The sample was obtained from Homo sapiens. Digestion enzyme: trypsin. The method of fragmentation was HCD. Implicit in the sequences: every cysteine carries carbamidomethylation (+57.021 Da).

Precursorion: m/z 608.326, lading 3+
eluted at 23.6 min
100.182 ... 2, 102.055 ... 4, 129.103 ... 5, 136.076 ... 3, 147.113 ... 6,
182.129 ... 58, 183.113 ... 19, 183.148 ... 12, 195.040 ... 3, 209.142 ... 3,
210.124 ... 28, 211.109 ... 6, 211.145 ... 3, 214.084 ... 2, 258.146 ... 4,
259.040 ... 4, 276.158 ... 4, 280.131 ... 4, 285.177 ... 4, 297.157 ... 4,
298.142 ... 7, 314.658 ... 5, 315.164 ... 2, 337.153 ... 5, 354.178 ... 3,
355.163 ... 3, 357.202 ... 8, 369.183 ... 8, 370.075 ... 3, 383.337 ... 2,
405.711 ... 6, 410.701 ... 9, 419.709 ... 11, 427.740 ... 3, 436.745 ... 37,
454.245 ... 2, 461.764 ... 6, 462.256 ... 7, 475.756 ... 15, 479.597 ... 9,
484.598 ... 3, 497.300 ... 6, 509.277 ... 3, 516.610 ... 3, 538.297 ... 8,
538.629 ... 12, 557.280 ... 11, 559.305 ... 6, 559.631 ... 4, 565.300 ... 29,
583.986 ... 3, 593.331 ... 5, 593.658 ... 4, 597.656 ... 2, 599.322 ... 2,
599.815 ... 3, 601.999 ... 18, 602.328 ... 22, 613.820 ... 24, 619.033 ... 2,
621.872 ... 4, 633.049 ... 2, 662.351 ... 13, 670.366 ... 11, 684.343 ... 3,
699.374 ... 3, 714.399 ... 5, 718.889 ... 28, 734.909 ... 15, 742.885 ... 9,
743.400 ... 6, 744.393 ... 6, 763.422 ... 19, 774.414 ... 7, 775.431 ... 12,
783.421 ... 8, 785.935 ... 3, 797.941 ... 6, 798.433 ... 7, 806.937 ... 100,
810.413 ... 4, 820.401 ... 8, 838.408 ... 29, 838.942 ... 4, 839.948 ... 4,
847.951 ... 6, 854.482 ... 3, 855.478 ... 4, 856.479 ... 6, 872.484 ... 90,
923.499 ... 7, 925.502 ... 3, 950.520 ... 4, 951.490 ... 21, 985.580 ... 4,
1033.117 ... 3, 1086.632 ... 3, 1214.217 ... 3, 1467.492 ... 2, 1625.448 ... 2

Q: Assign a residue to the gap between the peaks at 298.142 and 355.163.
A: The step is 57.021; glycine (G) has residue mass 57.021 and matches it.

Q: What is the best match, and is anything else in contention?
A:
* (pyro)-QVSGPERTIPITREEK | almost certain, 99%

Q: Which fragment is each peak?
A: 102.06 = imm(E); 129.10 = y1-H2O; 147.11 = y1; 183.11 = a2; 183.15 = internal-IP-CO; 211.11 = b2; 211.15 = internal-IP; 258.15 = y2-H2O; 276.16 = y2; 280.13 = b3-H2O; 298.14 = b3; 337.15 = b4-H2O; 355.16 = b4; 369.18 = b7++; 410.70 = b8-H2O++; 419.71 = b8++; 427.74 = y7-H2O++; 436.75 = y7++; 538.30 = y14+++; 538.63 = y14+++ isotope; 602.33 = precursor-H2O+++; 621.87 = y10++; 662.35 = y5; 734.91 = y12++; 763.42 = y13++; 774.41 = b14++; 775.43 = y6; 797.94 = y14-H2O++; 798.43 = y14-NH3++; 806.94 = y14++; 810.41 = a8; 820.40 = b8-H2O; 838.41 = b8; 838.94 = b15++; 847.95 = y15-NH3++; 854.48 = y7-H2O; 856.48 = y15++; 872.48 = y7; 923.50 = a9; 951.49 = b9; 985.58 = y8; 1086.63 = y9